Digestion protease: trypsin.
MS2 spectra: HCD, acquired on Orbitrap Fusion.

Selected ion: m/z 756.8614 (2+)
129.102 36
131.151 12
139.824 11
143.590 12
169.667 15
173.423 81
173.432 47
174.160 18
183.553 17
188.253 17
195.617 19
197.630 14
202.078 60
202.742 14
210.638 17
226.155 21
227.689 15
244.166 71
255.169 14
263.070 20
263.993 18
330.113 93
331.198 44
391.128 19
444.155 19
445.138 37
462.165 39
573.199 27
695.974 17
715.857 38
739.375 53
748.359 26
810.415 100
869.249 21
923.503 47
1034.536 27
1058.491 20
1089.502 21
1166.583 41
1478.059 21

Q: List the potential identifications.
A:
#1 QAM[+15.9949]DQIAGGFFSPK (prob. 99%)

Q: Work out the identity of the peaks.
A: {"y1-H2O": 129.102, "y2-H2O": 226.155, "y2": 244.166, "internal-M[+15.9949]D": 263.070, "b3-NH3": 330.113, "y3": 331.198, "internal-M[+15.9949]DQ": 391.128, "b4-H2O": 444.155, "b4-NH3": 445.138, "b4": 462.165, "b5-NH3": 573.199, "y7": 739.375, "p-NH3²⁺": 748.359, "y8": 810.415, "y9": 923.503, "y10-NH3": 1034.536, "y11": 1166.583}

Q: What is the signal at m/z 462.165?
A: mz=462.165; ion=b4; description=the first 4 residues (QAMD), charge 1+

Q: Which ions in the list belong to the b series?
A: b4.